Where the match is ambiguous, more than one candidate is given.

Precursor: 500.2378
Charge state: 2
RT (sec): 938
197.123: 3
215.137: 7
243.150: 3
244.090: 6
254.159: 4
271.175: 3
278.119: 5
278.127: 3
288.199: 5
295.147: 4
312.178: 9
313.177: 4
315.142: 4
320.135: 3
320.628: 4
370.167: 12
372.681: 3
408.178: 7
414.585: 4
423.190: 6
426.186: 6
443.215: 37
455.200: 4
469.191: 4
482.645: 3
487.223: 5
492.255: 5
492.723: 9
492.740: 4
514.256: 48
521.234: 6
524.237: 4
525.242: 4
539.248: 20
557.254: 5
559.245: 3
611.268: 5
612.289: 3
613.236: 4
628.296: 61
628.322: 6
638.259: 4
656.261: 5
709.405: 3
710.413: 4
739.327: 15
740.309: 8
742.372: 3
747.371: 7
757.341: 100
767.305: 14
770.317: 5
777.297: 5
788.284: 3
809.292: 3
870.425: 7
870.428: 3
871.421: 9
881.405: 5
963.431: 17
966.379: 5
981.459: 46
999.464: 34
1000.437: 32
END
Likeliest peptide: ELENAMHR (confidence 0.99)
Modifications: none
Molecular formula: C40H66N14O14S
Monoisotopic mass: 998.4604 Da
Matched intensity: 57%
Order taken from the database: H7-R8
Fragment assignments: [(757.341, "y6"), (628.296, "y5"), (514.256, "y4"), (443.215, "y3"), (999.464, "precursor"), (539.248, "b5-H2O"), (739.327, "y6-H2O"), (370.167, "y6-H2O 2+"), (312.178, "y2"), (740.309, "y6-NH3"), (870.425, "y7"), (215.137, "a2"), (244.090, "int. EN"), (426.186, "y3-NH3"), (611.268, "y5-NH3"), (557.254, "b5"), (469.191, "b4-NH3"), (295.147, "y2-NH3")]

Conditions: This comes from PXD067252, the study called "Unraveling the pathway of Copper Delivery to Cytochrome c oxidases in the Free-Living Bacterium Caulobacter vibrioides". Source species: Caulobacter vibrioides NA1000. The protein sample was treated with trypsin for digestion. Instrument | timsTOF Pro.